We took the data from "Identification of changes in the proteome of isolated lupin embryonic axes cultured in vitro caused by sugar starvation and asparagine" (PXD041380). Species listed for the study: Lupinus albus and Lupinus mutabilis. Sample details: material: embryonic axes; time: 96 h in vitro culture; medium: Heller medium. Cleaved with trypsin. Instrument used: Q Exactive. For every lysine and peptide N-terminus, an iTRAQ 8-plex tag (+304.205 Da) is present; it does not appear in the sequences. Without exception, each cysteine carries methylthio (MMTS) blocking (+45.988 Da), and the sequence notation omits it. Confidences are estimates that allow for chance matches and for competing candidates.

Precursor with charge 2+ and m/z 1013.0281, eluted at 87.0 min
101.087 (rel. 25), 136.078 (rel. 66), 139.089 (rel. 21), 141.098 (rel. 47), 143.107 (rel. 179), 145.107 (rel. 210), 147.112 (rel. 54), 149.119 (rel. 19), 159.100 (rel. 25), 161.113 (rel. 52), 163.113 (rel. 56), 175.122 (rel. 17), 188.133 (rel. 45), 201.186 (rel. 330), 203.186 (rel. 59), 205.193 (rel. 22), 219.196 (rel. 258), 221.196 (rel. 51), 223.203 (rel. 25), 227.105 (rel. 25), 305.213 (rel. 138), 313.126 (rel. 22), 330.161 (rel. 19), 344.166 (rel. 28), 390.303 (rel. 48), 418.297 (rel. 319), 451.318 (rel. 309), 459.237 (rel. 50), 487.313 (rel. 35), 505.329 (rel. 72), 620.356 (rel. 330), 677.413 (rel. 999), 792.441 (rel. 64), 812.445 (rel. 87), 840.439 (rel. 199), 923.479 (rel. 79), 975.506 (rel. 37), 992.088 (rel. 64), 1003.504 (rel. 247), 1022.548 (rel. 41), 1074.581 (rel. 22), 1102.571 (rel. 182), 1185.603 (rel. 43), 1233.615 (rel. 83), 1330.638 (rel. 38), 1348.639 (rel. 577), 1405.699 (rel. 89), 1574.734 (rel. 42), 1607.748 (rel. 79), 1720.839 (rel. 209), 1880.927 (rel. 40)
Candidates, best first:
#1 LSDGYYVMN(deam)PEK | firm, 99%
Modifications: deamidation on N9
Formula: C77[13C]14H141N19[15N]2O28S
Calculated monoisotopic mass: 2024.0386 Da
Precursor mass error: +1.5 ppm
Matched intensity: 68%
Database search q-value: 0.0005
Peak labels:
136.08 Y immonium
227.11 internal PE
305.21 whole tag
390.30 a1
418.30 b1
451.32 y1
505.33 b2
620.36 b3
677.41 y3
792.44 y4
812.45 a5
840.44 b5
923.48 y5
975.51 a6
1003.50 b6
1022.55 y6
1074.58 a7
1102.57 b7
1185.60 y7
1233.62 b8
1330.64 b9-H2O
1348.64 b9
1405.70 y9
1574.73 b11
1607.75 y11